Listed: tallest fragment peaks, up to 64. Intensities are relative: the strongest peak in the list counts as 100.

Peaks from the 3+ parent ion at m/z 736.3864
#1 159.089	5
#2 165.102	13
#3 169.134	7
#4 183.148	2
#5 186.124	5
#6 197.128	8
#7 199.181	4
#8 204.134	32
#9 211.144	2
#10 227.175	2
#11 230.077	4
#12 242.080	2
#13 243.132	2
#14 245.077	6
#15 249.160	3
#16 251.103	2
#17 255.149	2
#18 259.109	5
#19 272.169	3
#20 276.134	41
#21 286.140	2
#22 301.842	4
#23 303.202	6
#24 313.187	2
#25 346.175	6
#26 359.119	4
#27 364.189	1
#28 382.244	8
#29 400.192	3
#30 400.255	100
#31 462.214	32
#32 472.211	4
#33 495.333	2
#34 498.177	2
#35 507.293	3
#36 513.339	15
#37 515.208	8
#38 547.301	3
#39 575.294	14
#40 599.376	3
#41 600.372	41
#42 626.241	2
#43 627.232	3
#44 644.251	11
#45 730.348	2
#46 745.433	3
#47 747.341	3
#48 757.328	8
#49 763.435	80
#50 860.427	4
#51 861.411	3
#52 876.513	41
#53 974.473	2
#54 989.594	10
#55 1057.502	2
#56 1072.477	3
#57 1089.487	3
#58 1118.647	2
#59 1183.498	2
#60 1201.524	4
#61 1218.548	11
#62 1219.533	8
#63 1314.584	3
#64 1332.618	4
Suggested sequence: FQWIN[+0.9840]GLNDELLYSLPVGK
Probability: 0.95
Modifications: deamidation on N5 | Elemental formula: C104H155N23O30 | Calculated monoisotopic mass: 2206.1310 Da | Cleavages seen: 15 of 18 | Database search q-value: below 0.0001 | From protein: FAD-binding domain-containing protein (SMACR_07304, A0A8S8ZJW4) | Measured neutral mass: 2206.137 Da | Stretches of unproven order: F1-Q2, N5-G6, G18-K19
Matched peaks: 159.09: Imm-W; 169.13: int PV-CO; 183.15: int LP-CO; 186.12: y2-H2O; 197.13: int PV; 199.18: int LL-CO; 204.13: y2; 211.14: int LP; 227.18: int LL; 230.08: int ND; 243.13: int EL; 245.08: int DE; 251.10: int YS; 259.11: b2-NH3; 276.13: b2; 286.14: int IN[+0.9840]G; 303.20: y3; 346.18: int LYS-H2O; 359.12: int NDE; 364.19: int LYS; 382.24: y4-H2O; 400.26: y4; 462.21: b3; 513.34: y5; 547.30: a4; 575.29: b4; 600.37: y6; 747.34: b6; 763.44: y7; 860.43: b7; 876.51: y8; 974.47: b8; 989.59: y9; 1072.48: b9-NH3; 1089.49: b9; 1118.65: y10; 1201.52: b10-NH3; 1218.55: b10; 1314.58: b11-NH3

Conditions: The sample under study is from Sordaria macrospora. Recorded for this sample: strain: R19027 (wild type); genotype: wild type; genome: PRJNA391581; material: mycelium; time: 7 days; medium: BMM liquid medium; method: trypsin digestion, pH 8. Protein cleavage by trypsin.